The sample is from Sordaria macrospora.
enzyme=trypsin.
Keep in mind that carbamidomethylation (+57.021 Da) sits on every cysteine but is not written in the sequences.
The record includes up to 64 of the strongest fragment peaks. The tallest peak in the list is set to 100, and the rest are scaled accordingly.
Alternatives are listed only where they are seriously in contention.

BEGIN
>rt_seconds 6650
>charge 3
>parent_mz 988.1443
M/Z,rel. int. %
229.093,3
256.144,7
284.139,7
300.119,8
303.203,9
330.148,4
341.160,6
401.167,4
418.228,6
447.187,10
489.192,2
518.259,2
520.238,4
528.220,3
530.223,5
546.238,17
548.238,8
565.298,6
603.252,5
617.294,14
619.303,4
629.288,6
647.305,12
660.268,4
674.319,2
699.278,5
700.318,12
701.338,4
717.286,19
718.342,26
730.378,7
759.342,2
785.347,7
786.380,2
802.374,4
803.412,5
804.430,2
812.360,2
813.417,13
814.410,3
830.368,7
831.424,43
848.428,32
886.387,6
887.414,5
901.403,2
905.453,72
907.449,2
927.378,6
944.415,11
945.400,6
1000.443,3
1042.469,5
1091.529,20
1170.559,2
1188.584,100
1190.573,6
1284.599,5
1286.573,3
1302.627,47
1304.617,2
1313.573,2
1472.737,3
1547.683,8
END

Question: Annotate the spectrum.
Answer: 303.203 (y3) | 418.228 (y4) | 565.298 (y5) | 848.428 (y7) | 905.453 (y8) | 1091.529 (y9) | 1188.584 (y10) | 1302.627 (y11) | 1472.737 (y13) | 401.167 (b4) | 548.238 (b5) | 647.305 (b6) | 718.342 (b7) | 831.424 (b8) | 1170.559 (y10-H2O) | 530.223 (b5-H2O) | 629.288 (b6-H2O) | 813.417 (b8-H2O) | 520.238 (a5) | 256.144 (internal PW-CO) | 284.139 (internal PW) | 300.119 (internal PSD) | 330.148 (internal PMT) | 341.160 (internal PWG) | 447.187 (internal PSDF) | 546.238 (internal PWFD) | 603.252 (internal PWFDG) | 617.294 (internal PSDFVA) | 660.268 (internal PMTTDN)

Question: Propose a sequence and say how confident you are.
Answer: TPSDFVAIPMTTDNGINPWGPWFDGVK - very high

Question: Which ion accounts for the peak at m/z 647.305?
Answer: The peak at m/z 647.305 is assigned to b6, which represents the first 6 residues (TPSDFV), charge 1+.

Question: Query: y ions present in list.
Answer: y3, y4, y5, y7, y8, y9, y10, y11 and y13.

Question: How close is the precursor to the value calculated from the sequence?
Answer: Compared with the calculated m/z (988.1409), the error amounts to +3.5 ppm.

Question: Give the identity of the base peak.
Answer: m/z: 1188.584 | Ion: y10 | Description: the last 10 residues (PWGPWFDGVK), charge 1+